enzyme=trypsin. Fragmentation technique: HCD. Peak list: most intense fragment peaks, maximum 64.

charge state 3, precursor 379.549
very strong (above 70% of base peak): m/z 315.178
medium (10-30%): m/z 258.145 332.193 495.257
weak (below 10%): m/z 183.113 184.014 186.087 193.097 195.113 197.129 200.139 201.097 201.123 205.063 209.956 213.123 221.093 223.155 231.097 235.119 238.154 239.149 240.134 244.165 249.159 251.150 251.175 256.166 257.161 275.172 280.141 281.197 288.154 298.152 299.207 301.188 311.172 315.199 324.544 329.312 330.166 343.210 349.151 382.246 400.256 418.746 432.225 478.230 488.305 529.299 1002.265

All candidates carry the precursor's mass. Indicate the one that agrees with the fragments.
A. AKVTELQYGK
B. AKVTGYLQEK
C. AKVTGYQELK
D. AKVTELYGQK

Answer: D, AKVTELYGQK.

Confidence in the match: 0.99
Labelled peaks: y2+ 275.172; y3+ 332.193; y4+ 495.257; b2+ 200.139; b3+ 299.207; b4+ 400.256; b5+ 529.299; y2-H2O+ 257.161; y2-NH3+ 258.145; y4-NH3+ 478.230; b2-NH3+ 183.113; b3-H2O+ 281.197; b4-H2O+ 382.246; internal VTE 330.166; internal YGQ 349.151